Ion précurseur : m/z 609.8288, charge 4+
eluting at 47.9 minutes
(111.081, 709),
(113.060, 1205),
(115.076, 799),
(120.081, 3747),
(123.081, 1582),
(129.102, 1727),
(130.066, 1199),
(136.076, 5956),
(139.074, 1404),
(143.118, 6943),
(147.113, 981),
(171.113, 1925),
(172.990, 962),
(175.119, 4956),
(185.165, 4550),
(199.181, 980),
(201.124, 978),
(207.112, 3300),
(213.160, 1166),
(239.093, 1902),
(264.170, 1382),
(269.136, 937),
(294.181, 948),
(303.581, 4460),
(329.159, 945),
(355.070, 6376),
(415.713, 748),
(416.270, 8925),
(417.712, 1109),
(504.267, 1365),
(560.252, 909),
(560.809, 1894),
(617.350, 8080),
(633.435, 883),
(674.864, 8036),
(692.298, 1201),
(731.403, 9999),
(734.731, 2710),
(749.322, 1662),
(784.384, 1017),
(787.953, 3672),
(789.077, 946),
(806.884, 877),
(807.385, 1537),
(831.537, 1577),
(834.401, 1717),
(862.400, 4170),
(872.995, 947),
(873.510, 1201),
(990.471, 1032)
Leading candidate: AYGREDGIILDLIVREYGVER, 0.99
Molecular formula: C108H174N30O34 | Error: +2.1 ppm | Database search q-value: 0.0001 | Precursor neutral mass: 2435.286 Da | Stretches of unproven order: G3-D6, V14-E20
Peak assignments: 136.076 -> imm Y | 143.118 -> internal GI-CO | 171.113 -> internal GI | 175.119 -> y1 | 185.165 -> internal IV-CO | 207.112 -> a2 | 213.160 -> internal IV | 504.267 -> y8++ | 560.252 -> b5-NH3 | 560.809 -> y9++ | 617.350 -> y10++ | 674.864 -> y11++ | 692.298 -> b6 | 731.403 -> y12++ | 734.731 -> y19+++ | 749.322 -> b7 | 787.953 -> y13++ | 789.077 -> y20+++ | 862.400 -> b8 | 872.995 -> y15++

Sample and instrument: The sample was prepared from Pyrococcus furiosus. Conditions of this sample: material: His-tag affinity eluate from cell lysate; genotype: His-tagged rpoD (RNA polymerase subunit D); treatment: pulldown bait: His-tagged RNA polymerase; time: 12 hours growth; medium: half-strength SME with yeast extract, peptone, pyruvate; setting: 95 °C, anaerobic. Digestion of the proteins employed trypsin. The instrument in this experiment was Q Exactive HF.